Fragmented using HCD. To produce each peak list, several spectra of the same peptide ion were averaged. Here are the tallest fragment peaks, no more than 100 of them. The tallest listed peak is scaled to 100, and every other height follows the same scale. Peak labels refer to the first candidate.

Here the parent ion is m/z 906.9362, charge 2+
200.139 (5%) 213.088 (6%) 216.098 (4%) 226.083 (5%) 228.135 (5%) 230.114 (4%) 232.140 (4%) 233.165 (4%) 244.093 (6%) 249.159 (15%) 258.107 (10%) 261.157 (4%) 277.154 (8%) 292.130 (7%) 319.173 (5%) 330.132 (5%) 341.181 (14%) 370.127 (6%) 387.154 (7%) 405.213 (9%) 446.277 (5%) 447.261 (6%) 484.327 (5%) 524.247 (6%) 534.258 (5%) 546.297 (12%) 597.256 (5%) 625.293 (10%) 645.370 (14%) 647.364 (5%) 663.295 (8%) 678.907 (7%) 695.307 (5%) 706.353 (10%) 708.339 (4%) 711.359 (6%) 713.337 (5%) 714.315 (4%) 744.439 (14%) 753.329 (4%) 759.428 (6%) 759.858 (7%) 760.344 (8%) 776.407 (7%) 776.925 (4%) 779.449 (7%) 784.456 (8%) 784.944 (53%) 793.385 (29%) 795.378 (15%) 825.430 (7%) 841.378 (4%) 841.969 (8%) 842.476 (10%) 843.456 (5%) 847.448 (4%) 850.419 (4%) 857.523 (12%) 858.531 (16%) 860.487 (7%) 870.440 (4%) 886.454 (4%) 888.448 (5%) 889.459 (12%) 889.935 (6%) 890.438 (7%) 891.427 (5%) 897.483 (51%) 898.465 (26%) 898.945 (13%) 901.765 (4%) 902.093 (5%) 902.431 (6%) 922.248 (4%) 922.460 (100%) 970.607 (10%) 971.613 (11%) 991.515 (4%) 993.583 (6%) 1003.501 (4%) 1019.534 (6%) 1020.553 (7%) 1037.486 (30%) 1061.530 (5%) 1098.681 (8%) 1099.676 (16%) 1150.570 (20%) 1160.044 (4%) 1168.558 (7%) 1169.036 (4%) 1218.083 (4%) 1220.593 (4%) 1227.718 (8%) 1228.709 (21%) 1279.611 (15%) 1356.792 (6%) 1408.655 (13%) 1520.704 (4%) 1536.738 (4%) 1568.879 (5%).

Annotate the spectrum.
y4 = 524.247; y5 = 625.293; y8 = 922.460; y9 = 1037.486; y10 = 1150.570; y11 = 1279.611; y12 = 1408.655; y13 = 1536.738; b2 = 277.154; b3 = 405.213; b4 = 534.258; b5 = 663.295; y13-18^2 = 759.858; y13-17^2 = 760.344; y14-18^2 = 841.378; a2 = 249.159; int. QEE = 387.154

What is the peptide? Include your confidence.
1) LYQEELDPSLTGYER	very high

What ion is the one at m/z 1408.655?
You are looking at y12 at m/z 1408.655, which corresponds to the last 12 residues (EELDPSLTGYER), charge 1+.

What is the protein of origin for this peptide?
Phosphoenolpyruvate carboxykinase (ATP) (pckA, P22259), residues 32 to 46.

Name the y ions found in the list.
y4, y5, y8, y9, y10, y11, y12 and y13.

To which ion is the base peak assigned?
The ion y8 gives the peak at m/z 922.460; it corresponds to the last 8 residues (PSLTGYER), charge 1+.